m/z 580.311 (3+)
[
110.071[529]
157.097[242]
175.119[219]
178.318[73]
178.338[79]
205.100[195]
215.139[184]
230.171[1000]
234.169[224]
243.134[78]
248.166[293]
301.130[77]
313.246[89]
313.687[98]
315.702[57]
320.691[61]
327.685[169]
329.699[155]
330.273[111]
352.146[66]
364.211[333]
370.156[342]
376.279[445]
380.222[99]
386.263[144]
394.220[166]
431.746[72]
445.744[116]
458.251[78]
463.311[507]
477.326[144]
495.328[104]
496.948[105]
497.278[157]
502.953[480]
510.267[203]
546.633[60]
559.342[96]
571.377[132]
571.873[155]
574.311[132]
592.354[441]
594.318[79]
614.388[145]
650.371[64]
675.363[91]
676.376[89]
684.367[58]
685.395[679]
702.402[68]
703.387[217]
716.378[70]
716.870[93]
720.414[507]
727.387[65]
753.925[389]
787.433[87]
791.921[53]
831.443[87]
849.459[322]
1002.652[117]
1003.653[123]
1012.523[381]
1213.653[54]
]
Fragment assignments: 376.279 = y1 | 463.311 = y2 | 592.354 = y3 | 720.414 = y4 | 849.459 = y5 | 1012.523 = y6 | 685.395 = y7++ | 753.925 = y8++ | 502.953 = y8+++ | 546.633 = y9+++ | 370.156 = b3 | 364.211 = b4++ | 445.744 = b5++ | 510.267 = b6++ | 702.402 = y4-H2O | 703.387 = y4-NH3 | 831.443 = y5-H2O | 352.146 = b3-H2O | 205.100 = a2 | 574.311 = p-H2O+++ | 495.328 = HK[+229.1629] internal | 650.371 = K[+229.1629]YE internal | 787.433 = HK[+229.1629]YE internal | 110.071 = immonium H | 230.171 = cleaved tag
Best match: TMHK[+229.1629]YEQESK[+229.1629], probability 0.99
Mods: a TMT 6/10/11-plex tag on K4 and a TMT 6/10/11-plex tag on K10 | Theoretical neutral mass: 1737.9126 Da | Bond coverage: 9 of 9 | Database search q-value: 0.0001 | Observed mass: 1737.911 Da | Stretches of unproven order: none

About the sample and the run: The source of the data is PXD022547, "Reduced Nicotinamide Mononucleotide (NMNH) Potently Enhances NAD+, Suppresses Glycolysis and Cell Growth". Biological source: Homo sapiens. Recorded for this sample: material: cultured cells. Proteins were digested with trypsin. Peptides were fragmented with HCD and the spectra were recorded on Orbitrap Fusion Lumos.